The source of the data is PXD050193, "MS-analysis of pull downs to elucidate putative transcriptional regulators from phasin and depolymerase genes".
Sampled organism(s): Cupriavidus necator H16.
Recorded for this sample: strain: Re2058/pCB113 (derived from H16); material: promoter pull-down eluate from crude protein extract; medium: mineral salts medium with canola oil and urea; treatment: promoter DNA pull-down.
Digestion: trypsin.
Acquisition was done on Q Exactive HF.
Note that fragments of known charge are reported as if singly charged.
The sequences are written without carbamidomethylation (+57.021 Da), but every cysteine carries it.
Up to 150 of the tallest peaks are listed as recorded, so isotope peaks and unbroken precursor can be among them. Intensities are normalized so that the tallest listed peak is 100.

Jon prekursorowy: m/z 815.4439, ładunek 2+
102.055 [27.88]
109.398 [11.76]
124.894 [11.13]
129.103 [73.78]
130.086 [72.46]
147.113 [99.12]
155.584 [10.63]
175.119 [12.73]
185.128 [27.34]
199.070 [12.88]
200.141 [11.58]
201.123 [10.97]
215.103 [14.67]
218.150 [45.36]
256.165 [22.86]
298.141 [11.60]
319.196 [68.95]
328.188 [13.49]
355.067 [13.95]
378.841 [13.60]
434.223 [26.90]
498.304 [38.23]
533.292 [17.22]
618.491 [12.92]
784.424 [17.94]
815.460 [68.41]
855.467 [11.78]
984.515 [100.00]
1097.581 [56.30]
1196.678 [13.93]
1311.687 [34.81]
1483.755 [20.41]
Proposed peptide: RLIDQSAAEIVDTAK
Conf.: high
Modified residues: none
Elemental formula: C69H120N20O25
Mass error: -0.1 ppm
Intensity explained: 77%
Cleavages seen: 9 of 14
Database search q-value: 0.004
From protein: Small ribosomal subunit protein uS10 (rpsJ, Q0K613)
Residues: 16-30
Species: Cupriavidus necator
Order not shown by the fragments: R1-D4, Q5-A7
Fragment matches: y1 at 147.113; y2 at 218.150; y3 at 319.196; y4 at 434.223; y5 at 533.292; b4 at 498.304; b7 at 784.424; b8 at 855.467; b9 at 984.515; b10 at 1097.581; b11 at 1196.678; b12 at 1311.687; b14 at 1483.755; y1-H2O at 129.103; y1-NH3 at 130.086; y2-H2O at 200.141; y2-NH3 at 201.123; int(VD) at 215.103; int(IVD) at 328.188; Imm-E at 102.055